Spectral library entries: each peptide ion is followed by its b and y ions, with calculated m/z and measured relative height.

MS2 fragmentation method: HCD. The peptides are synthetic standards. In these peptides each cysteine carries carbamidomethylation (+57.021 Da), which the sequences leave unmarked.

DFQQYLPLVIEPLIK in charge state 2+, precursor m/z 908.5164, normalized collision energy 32
[147.113,0.07] <y1+>
[260.197,0.14] <y2+>
[263.103,0.25] <b2+>
[373.281,0.03] <y3+>
[391.161,0.31] <b3+>
[470.334,1.00] <y4+>
[511.336,0.01] <y9++>
[519.220,0.29] <b4+>
[599.376,0.17] <y5+>
[682.283,0.25] <b5+>
[712.460,0.16] <y6+>
[795.367,0.06] <b6+>
[811.529,0.10] <y7+>
[924.613,0.03] <y8+>
[1021.666,0.97] <y9+>
[1134.750,0.25] <y10+>
[1297.813,0.12] <y11+>
[1425.872,0.04] <y12+>

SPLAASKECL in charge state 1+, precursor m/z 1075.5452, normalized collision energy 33
[185.092,0.25] <b2+>
[292.133,0.44] <y2+>
[298.176,0.91] <b3+>
[369.213,1.00] <b4+>
[440.250,0.89] <b5+>
[527.282,0.25] <b6+>
[549.270,0.80] <y4+>
[636.302,0.78] <y5+>
[655.377,0.26] <b7+>
[707.339,0.47] <y6+>
[778.376,0.26] <y7+>
[784.420,0.66] <b8+>
[944.451,0.29] <b9+>

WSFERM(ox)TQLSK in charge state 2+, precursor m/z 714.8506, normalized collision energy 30
[147.113,0.47] <y1+>
[234.145,1.00] <y2+>
[274.119,0.24] <b2+>
[347.229,0.35] <y3+>
[541.740,0.17] <b8++>
[578.295,0.11] <y9++>
[598.282,0.06] <b9++>
[621.811,0.24] <y10++>
[706.331,0.58] <b5+>
[954.414,0.07] <b7+>
[1082.472,0.38] <b8+>
[1155.583,0.06] <y9+>
[1195.556,0.36] <b9+>
[1282.589,0.21] <b10+>

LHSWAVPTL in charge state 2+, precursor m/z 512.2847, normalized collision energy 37
[132.102,0.26] <y1+>
[233.150,0.60] <y2+>
[251.150,1.00] <b2+>
[330.202,0.74] <y3+>
[338.182,0.42] <b3+>
[524.262,0.12] <b4+>
[595.299,0.60] <b5+>
[694.367,0.42] <b6+>

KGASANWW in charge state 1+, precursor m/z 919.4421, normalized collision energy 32
[186.124,0.05] <b2+>
[205.097,0.08] <y1+>
[257.161,0.20] <b3+>
[344.193,0.23] <b4+>
[391.176,0.25] <y2+>
[415.230,0.87] <b5+>
[529.273,0.74] <b6+>
[715.352,1.00] <b7+>

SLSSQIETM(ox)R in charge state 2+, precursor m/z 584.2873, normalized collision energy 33
[175.119,0.10] <y1+>
[201.123,0.99] <b2+>
[288.155,0.27] <b3+>
[322.154,0.06] <y2+>
[375.187,0.02] <b4+>
[397.197,0.06] <y6++>
[423.202,0.38] <y3+>
[440.713,0.05] <y7++>
[484.229,0.05] <y8++>
[503.246,0.07] <b5+>
[540.771,0.02] <y9++>
[552.245,0.78] <y4+>
[616.330,0.03] <b6+>
[665.329,0.79] <y5+>
[793.387,0.30] <y6+>
[880.419,0.41] <y7+>
[967.451,1.00] <y8+>

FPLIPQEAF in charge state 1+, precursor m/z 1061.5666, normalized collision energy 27
[245.128,0.05] <b2+>
[358.213,0.24] <b3+>
[366.166,0.02] <y3+>
[471.297,0.17] <b4+>
[494.225,0.02] <y4+>
[591.277,1.00] <y5+>
[696.408,0.03] <b6+>
[704.361,0.07] <y6+>
[825.451,0.05] <b7+>
[896.488,0.05] <b8+>
[914.498,0.02] <y8+>